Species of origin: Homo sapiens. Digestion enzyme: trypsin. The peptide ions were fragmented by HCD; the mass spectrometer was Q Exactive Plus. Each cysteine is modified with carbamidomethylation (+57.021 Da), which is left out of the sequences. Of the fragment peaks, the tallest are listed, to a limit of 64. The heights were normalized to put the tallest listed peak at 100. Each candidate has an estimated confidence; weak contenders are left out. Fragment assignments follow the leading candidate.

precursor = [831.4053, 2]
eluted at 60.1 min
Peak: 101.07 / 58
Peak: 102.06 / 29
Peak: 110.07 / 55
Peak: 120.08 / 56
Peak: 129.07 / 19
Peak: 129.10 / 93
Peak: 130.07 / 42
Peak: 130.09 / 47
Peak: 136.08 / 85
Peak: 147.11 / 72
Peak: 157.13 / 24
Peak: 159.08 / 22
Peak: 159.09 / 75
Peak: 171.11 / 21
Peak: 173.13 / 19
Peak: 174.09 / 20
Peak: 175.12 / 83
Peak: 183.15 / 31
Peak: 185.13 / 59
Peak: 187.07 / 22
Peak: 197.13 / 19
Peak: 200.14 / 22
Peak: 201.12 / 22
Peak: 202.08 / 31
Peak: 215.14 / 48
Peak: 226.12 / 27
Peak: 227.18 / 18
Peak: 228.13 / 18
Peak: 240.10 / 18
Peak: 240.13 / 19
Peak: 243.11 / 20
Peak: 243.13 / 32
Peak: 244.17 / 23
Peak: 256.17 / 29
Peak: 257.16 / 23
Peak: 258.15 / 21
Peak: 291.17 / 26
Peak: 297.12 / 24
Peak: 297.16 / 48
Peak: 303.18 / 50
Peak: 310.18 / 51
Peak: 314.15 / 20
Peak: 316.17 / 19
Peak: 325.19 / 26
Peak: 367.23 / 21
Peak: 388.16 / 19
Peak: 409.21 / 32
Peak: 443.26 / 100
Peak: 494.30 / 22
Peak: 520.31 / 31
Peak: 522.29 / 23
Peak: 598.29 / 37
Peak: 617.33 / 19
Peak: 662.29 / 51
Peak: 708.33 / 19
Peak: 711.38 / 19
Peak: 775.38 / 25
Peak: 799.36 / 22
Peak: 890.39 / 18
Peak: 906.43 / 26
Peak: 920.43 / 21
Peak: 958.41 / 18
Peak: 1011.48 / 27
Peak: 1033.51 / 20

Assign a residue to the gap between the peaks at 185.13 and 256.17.
The gap comes to 71.04. The residue that fits is alanine (A), residue mass 71.04.

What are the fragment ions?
{"y1": 175.12, "y2": 303.18, "y5": 662.29, "y6": 775.38, "b2": 185.13, "b3": 256.17, "y5-CH4SO": 598.29, "y6-CH4SO": 711.38, "y9-CH4SO": 1011.48, "a2": 157.13, "immonium Q": 101.07}

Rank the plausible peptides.
AIAMSLGQDIPM[Oxidation]DQR
Match confidence: 0.99

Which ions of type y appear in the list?
y1, y2, y5 and y6.